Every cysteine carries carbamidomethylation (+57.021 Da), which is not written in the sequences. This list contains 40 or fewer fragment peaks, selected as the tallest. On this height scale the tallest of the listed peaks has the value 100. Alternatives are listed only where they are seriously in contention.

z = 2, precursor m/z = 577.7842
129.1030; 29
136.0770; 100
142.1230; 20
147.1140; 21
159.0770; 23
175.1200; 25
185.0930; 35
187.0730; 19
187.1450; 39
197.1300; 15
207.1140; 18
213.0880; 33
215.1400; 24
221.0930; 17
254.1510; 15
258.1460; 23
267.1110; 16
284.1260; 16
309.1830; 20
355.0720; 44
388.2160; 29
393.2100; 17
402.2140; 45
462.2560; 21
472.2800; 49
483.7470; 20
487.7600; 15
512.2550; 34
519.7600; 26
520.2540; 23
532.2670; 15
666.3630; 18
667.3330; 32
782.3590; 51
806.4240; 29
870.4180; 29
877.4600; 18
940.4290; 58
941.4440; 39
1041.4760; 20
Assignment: LTGTN[+0.9840]GSTTSSK, highly likely, 90%
Chemical formula: C45H79N13O22
Calculated monoisotopic mass: 1153.5463 Da
Precursor error: +6.6 ppm
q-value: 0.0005
Precursor neutral mass: 1153.554 Da
Peak labels: y1 147.1140, y7 667.3330, y8 782.3590, y10 940.4290, y11 1041.4760, b2 215.1400, y1-H2O 129.1030, b2-H2O 197.1300, b3-H2O 254.1510, a2 187.1450

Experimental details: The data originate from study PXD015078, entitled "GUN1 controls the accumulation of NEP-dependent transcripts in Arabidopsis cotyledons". Species: Arabidopsis thaliana. Sample conditions: strain: Col-0; genotype: wild type; material: seedlings (cotyledons); treatment: lincomycin; time: 6 days after sowing; extract: soluble protein fraction. Proteins were proteolysed with trypsin. Instrument: Q Exactive.